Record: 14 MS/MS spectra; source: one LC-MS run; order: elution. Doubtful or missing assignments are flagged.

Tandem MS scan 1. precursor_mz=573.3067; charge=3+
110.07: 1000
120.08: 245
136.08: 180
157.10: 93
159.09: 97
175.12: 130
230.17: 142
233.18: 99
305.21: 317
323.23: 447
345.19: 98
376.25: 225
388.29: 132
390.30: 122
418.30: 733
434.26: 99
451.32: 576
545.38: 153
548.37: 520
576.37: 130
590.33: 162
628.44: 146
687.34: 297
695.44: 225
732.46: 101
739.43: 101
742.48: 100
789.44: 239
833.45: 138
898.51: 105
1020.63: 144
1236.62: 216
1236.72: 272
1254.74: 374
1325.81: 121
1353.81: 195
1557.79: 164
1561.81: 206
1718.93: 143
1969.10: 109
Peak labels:
| m/z | ion |
|---|---|
| 110.07 | immonium H |
| 175.12 | y1 |
| 305.21 | cleaved tag |
| 345.19 | y3-CH4SO |
| 390.30 | a1 |
| 418.30 | b1 |
| 628.44 | b3 |
| 687.34 | y6-CH4SO |
| 742.48 | b4 |
Leading candidate: [TMTpro]-IPLNSHNLDM[Oxidation]SR selected as M+1
Probability: 0.50
Runners-up: nothing close

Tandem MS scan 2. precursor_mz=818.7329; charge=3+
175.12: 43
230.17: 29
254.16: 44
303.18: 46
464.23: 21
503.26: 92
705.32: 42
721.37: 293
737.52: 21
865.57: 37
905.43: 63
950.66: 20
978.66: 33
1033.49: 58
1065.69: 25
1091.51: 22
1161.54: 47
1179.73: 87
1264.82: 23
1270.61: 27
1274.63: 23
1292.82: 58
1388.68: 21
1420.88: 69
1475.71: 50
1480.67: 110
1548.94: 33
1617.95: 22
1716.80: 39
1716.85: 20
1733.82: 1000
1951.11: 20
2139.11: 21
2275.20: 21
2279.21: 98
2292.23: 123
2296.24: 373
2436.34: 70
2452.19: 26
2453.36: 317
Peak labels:
| m/z | ion |
|---|---|
| 175.12 | y1 |
| 254.16 | internal-PR |
| 464.23 | y3 |
| 721.37 | b4 |
| 1091.51 | y9 |
| 1480.67 | y12 |
| 1716.80 | y14-NH3 |
| 1733.82 | y14 |
Leading candidate: [TMTpro]-EATDPRPYEAENAIESW[Oxidation]R
Probability: 0.40
Runners-up: nothing close

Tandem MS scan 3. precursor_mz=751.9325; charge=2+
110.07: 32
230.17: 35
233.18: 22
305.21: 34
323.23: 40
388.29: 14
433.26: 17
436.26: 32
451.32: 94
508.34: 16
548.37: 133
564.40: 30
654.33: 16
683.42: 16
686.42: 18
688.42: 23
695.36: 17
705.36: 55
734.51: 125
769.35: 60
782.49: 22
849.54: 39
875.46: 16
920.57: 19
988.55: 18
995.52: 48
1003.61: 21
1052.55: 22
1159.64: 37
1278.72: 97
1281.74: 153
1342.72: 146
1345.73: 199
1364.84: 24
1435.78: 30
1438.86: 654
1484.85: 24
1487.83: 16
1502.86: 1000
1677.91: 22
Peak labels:
| m/z | ion |
|---|---|
| 305.21 | cleaved tag |
| 436.26 | b1 |
| 451.32 | y1 |
| 564.40 | y2 |
| 654.33 | b3 |
| 705.36 | b4-CH4SO |
| 734.51 | y4 |
| 769.35 | b4 |
| 849.54 | y5 |
| 875.46 | b6-CH4SO |
| 920.57 | y6 |
| 988.55 | b7-CH4SO |
| 1003.61 | y7-CH4SO |
| 1052.55 | b7 |
| 1502.86 | parent |
Leading candidate: [TMTpro]-MM[Oxidation]AN[Deamidated]GILK[TMTpro]
Probability: 0.85
Runners-up: [TMTpro]-M[Oxidation]MAN[Deamidated]GILK[TMTpro] [0.05]
The fragments leave the site open.
Mass error: +0.7 ppm
Species: Rattus norvegicus

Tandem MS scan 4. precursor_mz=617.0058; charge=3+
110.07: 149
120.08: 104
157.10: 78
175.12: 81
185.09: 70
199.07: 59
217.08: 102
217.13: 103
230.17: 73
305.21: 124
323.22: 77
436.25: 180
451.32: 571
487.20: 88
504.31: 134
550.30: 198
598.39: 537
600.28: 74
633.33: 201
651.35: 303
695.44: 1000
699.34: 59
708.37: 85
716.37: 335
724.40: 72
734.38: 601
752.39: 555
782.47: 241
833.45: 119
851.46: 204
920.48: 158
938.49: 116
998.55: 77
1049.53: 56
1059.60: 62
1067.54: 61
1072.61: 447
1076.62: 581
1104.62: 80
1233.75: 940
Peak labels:
| m/z | ion |
|---|---|
| 120.08 | immonium F |
| 157.10 | internal-SP-CO |
| 185.09 | internal-SP |
| 199.07 | internal-SE-H2O |
| 217.08 | internal-SE |
| 305.21 | cleaved tag |
| 436.25 | b1 |
| 451.32 | y1 |
| 550.30 | b2 |
| 598.39 | y2 |
| 633.33 | b3-H2O |
| 651.35 | b3 |
| 695.44 | y3 |
| 724.40 | a4 |
| 734.38 | b4-H2O |
| 752.39 | b4 |
| 782.47 | y4 |
| 833.45 | b5-H2O |
| 851.46 | b5 |
| 920.48 | b6-H2O |
| 938.49 | b6 |
| 998.55 | y6 |
| 1049.53 | b7-H2O |
| 1067.54 | b7 |
Leading candidate: [TMTpro]-MNTTVSESPFK[TMTpro]
Probability: 0.99
Runners-up: nothing close
Mass error: +0.4 ppm
Species: Rattus norvegicus
Peptide ends: one end was not made by the enzyme

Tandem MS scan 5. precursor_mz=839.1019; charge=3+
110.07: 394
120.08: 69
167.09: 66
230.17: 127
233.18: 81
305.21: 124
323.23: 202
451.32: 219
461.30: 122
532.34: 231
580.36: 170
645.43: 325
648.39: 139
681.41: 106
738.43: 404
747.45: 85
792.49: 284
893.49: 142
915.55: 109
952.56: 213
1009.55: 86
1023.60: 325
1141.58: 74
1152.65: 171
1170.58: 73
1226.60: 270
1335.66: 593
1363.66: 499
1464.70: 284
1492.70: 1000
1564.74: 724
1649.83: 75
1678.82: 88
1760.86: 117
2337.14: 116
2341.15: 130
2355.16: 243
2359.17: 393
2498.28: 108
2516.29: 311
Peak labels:
| m/z | ion |
|---|---|
| 110.07 | immonium H |
| 120.08 | immonium F |
| 305.21 | cleaved tag |
| 451.32 | y1 |
| 461.30 | b2 |
| 532.34 | b3 |
| 580.36 | y2 |
| 645.43 | b4 |
| 681.41 | y3 |
| 738.43 | y4 |
| 792.49 | b5 |
| 952.56 | y6 |
| 1009.55 | b7 |
| 1023.60 | y7 |
| 1152.65 | y8 |
| 1226.60 | b9 |
| 1335.66 | a10 |
| 1363.66 | b10 |
| 1464.70 | a11 |
| 1492.70 | b11 |
Leading candidate: [TMTpro]-GVALFC[Carbamidomethyl]GC[Carbamidomethyl]GHEALTGTEK[TMTpro]
Probability: 0.99
Runners-up: nothing close
Mass error: -0.7 ppm
Peptide ends: one end was not made by the enzyme

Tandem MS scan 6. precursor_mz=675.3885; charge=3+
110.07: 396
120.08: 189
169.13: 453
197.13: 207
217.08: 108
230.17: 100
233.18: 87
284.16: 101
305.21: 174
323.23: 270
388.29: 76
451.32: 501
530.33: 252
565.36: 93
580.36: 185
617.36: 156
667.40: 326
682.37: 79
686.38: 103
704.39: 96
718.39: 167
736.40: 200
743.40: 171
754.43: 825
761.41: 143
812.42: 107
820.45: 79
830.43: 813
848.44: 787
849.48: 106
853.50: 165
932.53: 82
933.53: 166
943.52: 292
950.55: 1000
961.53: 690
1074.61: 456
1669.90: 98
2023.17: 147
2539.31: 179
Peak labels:
| m/z | ion |
|---|---|
| 169.13 | internal-PV-CO |
| 197.13 | internal-PV |
| 217.08 | internal-SE |
| 284.16 | internal-PVS |
| 305.21 | cleaved tag |
| 451.32 | y1 |
| 530.33 | b2 |
| 580.36 | y2 |
| 617.36 | b3 |
| 667.40 | y3 |
| 686.38 | b4-H2O |
| 704.39 | b4 |
| 743.40 | b5-H2O |
| 754.43 | y4 |
| 761.41 | b5 |
| 820.45 | a6 |
| 830.43 | b6-H2O |
| 848.44 | b6 |
| 853.50 | y5 |
| 932.53 | y6-H2O |
| 933.53 | a7 |
| 943.52 | b7-H2O |
| 950.55 | y6 |
| 961.53 | b7 |
| 1074.61 | b8 |
Leading candidate: [TMTpro]-PQSSGSLLPVSSEK[TMTpro]
Probability: 0.99
Runners-up: nothing close
Mass error: -0.5 ppm

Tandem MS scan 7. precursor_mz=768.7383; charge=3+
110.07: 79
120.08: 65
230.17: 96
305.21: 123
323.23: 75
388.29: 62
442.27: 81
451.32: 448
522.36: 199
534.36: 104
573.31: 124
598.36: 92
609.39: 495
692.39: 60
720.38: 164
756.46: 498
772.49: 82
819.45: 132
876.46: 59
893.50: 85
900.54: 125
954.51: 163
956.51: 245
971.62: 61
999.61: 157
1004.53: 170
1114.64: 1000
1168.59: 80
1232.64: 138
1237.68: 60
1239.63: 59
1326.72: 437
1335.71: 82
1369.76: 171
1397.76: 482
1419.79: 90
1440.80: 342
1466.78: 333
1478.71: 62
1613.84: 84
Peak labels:
| m/z | ion |
|---|---|
| 110.07 | immonium H |
| 120.08 | immonium F |
| 305.21 | cleaved tag |
| 442.27 | b1 |
| 451.32 | y1 |
| 534.36 | y2-CH4SO |
| 573.31 | b2 |
| 598.36 | y2 |
| 692.39 | a3 |
| 720.38 | b3 |
| 819.45 | b4 |
| 876.46 | b5 |
| 1004.53 | b6 |
| 1232.64 | b8 |
| 1478.71 | b10 |
Leading candidate: [TMTpro]-HMFVGQIDMDQVM[Oxidation]K[TMTpro] selected as M+1
Probability: 0.90
Runners-up: nothing close
Species: Rattus norvegicus

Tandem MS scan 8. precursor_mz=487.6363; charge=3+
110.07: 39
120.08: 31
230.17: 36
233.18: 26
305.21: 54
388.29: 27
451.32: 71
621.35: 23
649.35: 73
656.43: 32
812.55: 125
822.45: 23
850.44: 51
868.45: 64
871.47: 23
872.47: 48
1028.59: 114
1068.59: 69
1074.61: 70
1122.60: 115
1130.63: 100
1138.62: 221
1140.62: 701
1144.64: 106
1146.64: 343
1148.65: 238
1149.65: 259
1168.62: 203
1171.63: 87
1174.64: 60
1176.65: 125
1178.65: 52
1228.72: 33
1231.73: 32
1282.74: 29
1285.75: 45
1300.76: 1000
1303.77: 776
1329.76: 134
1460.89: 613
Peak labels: no ion series assigned
Leading candidate: no peptide assigned

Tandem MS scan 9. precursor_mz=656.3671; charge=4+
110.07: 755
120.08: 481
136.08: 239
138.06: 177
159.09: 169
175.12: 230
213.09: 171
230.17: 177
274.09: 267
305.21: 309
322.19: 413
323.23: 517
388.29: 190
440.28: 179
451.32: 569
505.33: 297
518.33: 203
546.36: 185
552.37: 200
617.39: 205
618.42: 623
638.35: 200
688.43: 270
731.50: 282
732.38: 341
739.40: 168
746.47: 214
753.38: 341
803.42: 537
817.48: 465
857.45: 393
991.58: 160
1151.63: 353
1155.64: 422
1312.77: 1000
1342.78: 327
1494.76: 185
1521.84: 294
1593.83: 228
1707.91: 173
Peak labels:
| m/z | ion |
|---|---|
| 110.07 | immonium H |
| 305.21 | cleaved tag |
| 451.32 | y1 |
| 518.33 | b2 |
| 552.37 | y2 |
| 617.39 | b3 |
| 688.43 | b4 |
| 817.48 | b5 |
| 1494.76 | y11 |
| 1593.83 | y12 |
Leading candidate: [TMTpro]-VNVAEVLVNQGAHVDAQTK[TMTpro] + a sodium ion in place of a proton (+21.982 Da) (site open)
Probability: 0.40
Runners-up: nothing close

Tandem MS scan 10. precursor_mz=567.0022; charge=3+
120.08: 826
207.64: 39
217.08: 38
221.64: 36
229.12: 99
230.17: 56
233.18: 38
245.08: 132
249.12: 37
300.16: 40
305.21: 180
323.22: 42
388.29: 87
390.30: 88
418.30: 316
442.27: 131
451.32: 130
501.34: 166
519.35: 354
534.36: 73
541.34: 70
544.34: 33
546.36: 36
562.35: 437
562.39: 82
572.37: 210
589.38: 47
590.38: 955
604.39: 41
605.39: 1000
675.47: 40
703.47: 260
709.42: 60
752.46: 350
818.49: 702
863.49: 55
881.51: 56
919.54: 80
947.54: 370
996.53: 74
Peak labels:
| m/z | ion |
|---|---|
| 120.08 | immonium F |
| 217.08 | internal-DE-CO |
| 229.12 | internal-LD |
| 245.08 | internal-DE |
| 300.16 | internal-ALD |
| 305.21 | cleaved tag |
| 390.30 | a1 |
| 418.30 | b1 |
| 451.32 | y1 |
| 501.34 | b2-H2O |
| 519.35 | b2 |
| 534.36 | y2 |
| 562.39 | a3 |
| 572.37 | b3-H2O |
| 590.38 | b3 |
| 605.39 | y3 |
| 675.47 | a4 |
| 703.47 | b4 |
| 752.46 | y4 |
| 818.49 | b5 |
| 863.49 | y5-H2O |
| 881.51 | y5 |
| 919.54 | a6 |
| 947.54 | b6 |
| 996.53 | y6 |
Leading candidate: [TMTpro]-ITALDEFAT[Dehydrated]K[TMTpro]
Probability: 0.90
Runners-up: nothing close
Mass error: -0.1 ppm

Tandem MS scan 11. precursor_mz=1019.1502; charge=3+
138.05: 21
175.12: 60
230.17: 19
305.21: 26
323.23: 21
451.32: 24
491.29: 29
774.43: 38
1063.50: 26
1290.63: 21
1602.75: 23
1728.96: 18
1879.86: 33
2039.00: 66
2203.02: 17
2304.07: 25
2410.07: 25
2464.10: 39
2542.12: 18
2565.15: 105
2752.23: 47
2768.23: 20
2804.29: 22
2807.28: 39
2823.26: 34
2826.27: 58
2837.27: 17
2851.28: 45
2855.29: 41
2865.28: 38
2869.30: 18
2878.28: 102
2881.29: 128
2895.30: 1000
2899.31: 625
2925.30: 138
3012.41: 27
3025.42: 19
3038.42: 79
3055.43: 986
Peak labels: no ion series assigned
Leading candidate: unidentified

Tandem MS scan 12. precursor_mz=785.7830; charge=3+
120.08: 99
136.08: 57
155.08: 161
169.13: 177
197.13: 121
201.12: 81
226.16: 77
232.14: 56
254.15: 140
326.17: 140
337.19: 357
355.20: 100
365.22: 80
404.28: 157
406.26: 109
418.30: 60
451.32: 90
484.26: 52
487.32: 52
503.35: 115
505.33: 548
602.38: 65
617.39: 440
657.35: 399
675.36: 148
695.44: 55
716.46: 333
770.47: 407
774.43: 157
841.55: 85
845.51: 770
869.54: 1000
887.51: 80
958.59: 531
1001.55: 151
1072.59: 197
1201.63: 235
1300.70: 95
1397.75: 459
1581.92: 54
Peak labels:
| m/z | ion |
|---|---|
| 169.13 | internal-PV-CO |
| 197.13 | internal-PV |
| 232.14 | y2 |
| 326.17 | internal-PVE |
| 404.28 | b1 |
| 503.35 | b2 |
| 617.39 | b3 |
| 675.36 | y5 |
| 716.46 | b4 |
| 774.43 | y6 |
| 845.51 | b5 |
| 887.51 | y7 |
| 958.59 | b6 |
| 1001.55 | y8 |
| 1072.59 | y9 |
| 1201.63 | y10 |
| 1300.70 | y11 |
| 1397.75 | y12 |
| 1581.92 | b12 |
Leading candidate: [TMTpro]-VVNVELPVEANLVW[Oxidation]QLGR
Probability: 0.70
Runners-up: nothing close

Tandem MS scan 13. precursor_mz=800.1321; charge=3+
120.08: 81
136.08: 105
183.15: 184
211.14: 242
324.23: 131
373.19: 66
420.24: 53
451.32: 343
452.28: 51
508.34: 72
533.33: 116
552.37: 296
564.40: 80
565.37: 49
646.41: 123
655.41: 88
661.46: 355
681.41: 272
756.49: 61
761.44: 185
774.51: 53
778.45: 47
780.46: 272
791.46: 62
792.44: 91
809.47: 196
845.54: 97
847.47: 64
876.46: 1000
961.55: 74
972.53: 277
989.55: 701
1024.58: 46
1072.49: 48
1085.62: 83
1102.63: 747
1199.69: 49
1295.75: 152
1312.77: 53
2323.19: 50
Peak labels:
| m/z | ion |
|---|---|
| 136.08 | immonium Y |
| 183.15 | internal-LP-CO |
| 211.14 | internal-LP |
| 324.23 | internal-ILP |
| 420.24 | b1 |
| 451.32 | y1 |
| 533.33 | b2 |
| 552.37 | y2 |
| 646.41 | b3 |
| 681.41 | y3 |
| 761.44 | b4 |
| 791.46 | y4-H2O |
| 792.44 | y4-NH3 |
| 809.47 | y4 |
| 876.46 | b5 |
| 961.55 | a6 |
| 972.53 | y5 |
| 989.55 | b6 |
| 1085.62 | y6 |
| 1102.63 | b7 |
| 1199.69 | b8 |
| 1295.75 | y8 |
| 1312.77 | b9 |
Leading candidate: [TMTpro]-DLLDDILPLLYQETK[TMTpro] selected as M+1
Probability: 0.99
Runners-up: nothing close
Species: Rattus norvegicus

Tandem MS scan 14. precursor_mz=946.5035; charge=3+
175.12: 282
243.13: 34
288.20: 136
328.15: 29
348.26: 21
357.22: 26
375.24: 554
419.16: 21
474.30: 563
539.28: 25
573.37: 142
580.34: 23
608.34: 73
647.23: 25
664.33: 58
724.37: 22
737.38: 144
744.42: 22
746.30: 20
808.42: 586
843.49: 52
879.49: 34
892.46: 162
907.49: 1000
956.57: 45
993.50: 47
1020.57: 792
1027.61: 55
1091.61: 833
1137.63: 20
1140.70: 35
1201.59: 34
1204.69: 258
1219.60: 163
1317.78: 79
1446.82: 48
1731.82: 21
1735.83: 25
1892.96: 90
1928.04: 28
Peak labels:
| m/z | ion |
|---|---|
| 175.12 | y1 |
| 243.13 | internal-LE |
| 288.20 | y2 |
| 328.15 | internal-TPE |
| 357.22 | y3-H2O |
| 375.24 | y3 |
| 419.16 | internal-PAC[Trioxidation]V |
| 474.30 | y4 |
| 573.37 | y5 |
| 580.34 | a3 |
| 608.34 | b3 |
| 647.23 | internal-PETPAC[Trioxidation] |
| 724.37 | y6 |
| 737.38 | b4 |
| 744.42 | b5-CH4SO |
| 808.42 | b5 |
| 843.49 | b6-CH4SO |
| 879.49 | a6 |
| 892.46 | y8 |
| 907.49 | b6 |
| 956.57 | b7-CH4SO |
| 993.50 | y9 |
| 1020.57 | b7 |
| 1027.61 | b8-CH4SO |
| 1091.61 | b8 |
| 1140.70 | b9-CH4SO |
| 1201.59 | y11-H2O |
| 1204.69 | b9 |
| 1219.60 | y11 |
| 1317.78 | b10 |
| 1446.82 | b11 |
| 1928.04 | b16-H2O |
Leading candidate: [TMTpro]-M[Oxidation]GVEAVLALLEATPETPAC[Trioxidation]VVSLR
Probability: 0.90
Runners-up: nothing close
Mass error: -0.0 ppm
Species: Rattus norvegicus

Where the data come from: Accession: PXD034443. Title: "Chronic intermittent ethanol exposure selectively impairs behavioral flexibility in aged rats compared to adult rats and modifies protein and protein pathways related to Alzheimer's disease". The sample material stems from Rattus norvegicus. Sample details: material: hippocampus; time: aged (70 weeks old at start); tmt mix: ethanol gavage and water gavage rats; fraction: 7. Protease for the digest: trypsin. Tandem mass spectra were obtained on Q Exactive HF.